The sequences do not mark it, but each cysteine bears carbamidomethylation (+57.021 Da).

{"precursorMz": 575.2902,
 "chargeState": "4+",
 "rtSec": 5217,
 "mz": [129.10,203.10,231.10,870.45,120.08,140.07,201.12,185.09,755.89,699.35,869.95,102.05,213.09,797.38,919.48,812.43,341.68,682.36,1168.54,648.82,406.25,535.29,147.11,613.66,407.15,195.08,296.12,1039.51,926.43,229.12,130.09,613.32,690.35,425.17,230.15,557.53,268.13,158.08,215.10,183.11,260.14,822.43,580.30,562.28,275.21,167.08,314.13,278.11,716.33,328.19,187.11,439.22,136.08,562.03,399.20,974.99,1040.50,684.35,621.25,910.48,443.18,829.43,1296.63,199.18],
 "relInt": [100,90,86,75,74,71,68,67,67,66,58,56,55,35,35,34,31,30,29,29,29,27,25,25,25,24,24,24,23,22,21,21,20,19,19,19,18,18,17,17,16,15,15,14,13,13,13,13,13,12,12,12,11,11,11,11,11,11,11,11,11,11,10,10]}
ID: ETTEVDLLTKELEDFEMKK, 99%
Mods: none | Mass error: -1.4 ppm | Protein match: ATP-binding cassette sub-family F member 2 (ABCF2, Q9UG63) | Position in protein: 49-67 | Species: Homo sapiens | Precursor neutral mass: 2297.132 Da
Peak assignments:
y1 147.11
y2 275.21
y3 406.25
y4 535.29
y5 682.36
y5++ 341.68
y6 797.38
y6++ 399.20
y7 926.43
y8 1039.51
y9 1168.54
y10 1296.63
y10++ 648.82
y11++ 699.35
y12++ 755.89
y13++ 812.43
y14++ 869.95
y14+++ 580.30
y15++ 919.48
y15+++ 613.32
b2 231.10
y1-H2O 129.10
y1-NH3 130.09
y11-H2O++ 690.35
y15-H2O++ 910.48
y16-H2O++ 974.99
b2-H2O 213.09
b3-H2O 314.13
b4-H2O 443.18
a1 102.05
a2 203.10
internal VD-CO 187.11
internal EV-CO 201.12
internal VD 215.10
internal EV 229.12
internal TK 230.15
internal MK 260.14
internal VDL 328.19
Imm-F 120.08
y15+++ 13C 613.66
y14++ 13C 870.45

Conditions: Organism of origin: Homo sapiens. Experimental condition: extract: whole proteome; method: triplex SILAC (light/medium/heavy), basic reversed-phase fractionation, Q Exactive; silac mix: light lenalidomide 1 uM, medium lenalidomide 10 uM, heavy DMSO; fraction: 21. The proteins underwent trypsin digestion. Precursors were fragmented using HCD.